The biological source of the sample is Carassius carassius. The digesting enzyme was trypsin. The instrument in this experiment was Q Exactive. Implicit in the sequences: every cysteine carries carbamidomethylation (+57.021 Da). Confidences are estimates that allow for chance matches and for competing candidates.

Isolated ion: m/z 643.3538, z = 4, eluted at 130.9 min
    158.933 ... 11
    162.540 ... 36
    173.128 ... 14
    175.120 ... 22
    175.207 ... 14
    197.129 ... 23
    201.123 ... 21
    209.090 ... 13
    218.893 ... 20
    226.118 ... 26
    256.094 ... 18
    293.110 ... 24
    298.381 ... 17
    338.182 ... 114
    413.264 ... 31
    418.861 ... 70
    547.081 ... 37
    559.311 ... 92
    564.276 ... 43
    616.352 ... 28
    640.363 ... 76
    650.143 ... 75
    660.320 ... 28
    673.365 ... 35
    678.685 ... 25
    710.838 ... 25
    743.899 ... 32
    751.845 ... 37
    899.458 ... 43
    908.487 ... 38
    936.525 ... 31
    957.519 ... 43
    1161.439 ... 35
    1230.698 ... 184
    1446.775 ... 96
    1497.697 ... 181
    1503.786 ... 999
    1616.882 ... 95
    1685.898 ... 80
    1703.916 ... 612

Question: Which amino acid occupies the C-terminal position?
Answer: Arginine, symbol R.

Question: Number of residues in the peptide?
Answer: Its length is 23 residues.

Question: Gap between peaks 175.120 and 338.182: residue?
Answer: The gap comes to 163.062. The residue that fits is tyrosine (Y), residue mass 163.063.

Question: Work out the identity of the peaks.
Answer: 173.13 (VT-CO internal); 175.12 (y1); 197.13 (PV internal); 201.12 (VT internal); 226.12 (b2-H2O); 338.18 (y2); 559.31 (y9++); 564.28 (y4); 640.36 (b6); 673.37 (y11++); 743.90 (y13-NH3++); 936.53 (b9-H2O); 957.52 (y17-NH3++); 1230.70 (y10); 1446.78 (y12); 1503.79 (y13); 1616.88 (y14); 1685.90 (y15-H2O); 1703.92 (y15)

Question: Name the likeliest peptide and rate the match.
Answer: DKPVTVVQSIGTDIIGNLRPEYR
Confidence in the match: almost certain, 99%

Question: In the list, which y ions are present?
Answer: y1, y2, y4, y9, y10, y11, y12, y13, y14 and y15.

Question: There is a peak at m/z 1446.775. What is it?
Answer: Peak m/z 1446.775 -> y12: the last 12 residues (TDIIGNLRPEYR), charge 1+.